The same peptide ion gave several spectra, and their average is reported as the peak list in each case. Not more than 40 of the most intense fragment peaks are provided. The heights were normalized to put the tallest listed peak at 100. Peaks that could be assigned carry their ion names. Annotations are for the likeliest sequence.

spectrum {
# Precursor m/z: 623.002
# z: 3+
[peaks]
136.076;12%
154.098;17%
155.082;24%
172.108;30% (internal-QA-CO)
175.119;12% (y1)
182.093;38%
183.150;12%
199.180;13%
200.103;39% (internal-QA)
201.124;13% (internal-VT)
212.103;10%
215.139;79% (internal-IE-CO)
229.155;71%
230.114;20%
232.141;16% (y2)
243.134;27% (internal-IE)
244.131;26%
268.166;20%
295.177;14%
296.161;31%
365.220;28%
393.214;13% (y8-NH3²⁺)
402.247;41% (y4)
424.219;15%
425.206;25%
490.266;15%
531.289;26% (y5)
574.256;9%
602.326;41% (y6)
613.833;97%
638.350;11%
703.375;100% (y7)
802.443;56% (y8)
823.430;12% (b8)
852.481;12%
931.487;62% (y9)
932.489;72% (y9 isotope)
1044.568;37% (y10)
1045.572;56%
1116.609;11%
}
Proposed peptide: DPQGIIQAIEVTAEGIGR
ID confidence: 0.99
Alternative assignments: none
Modified residues: none
Monoisotopic mass: 1865.9847 Da
Species: Escherichia coli

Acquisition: Organism(s): Escherichia coli. Ions fragmented via HCD.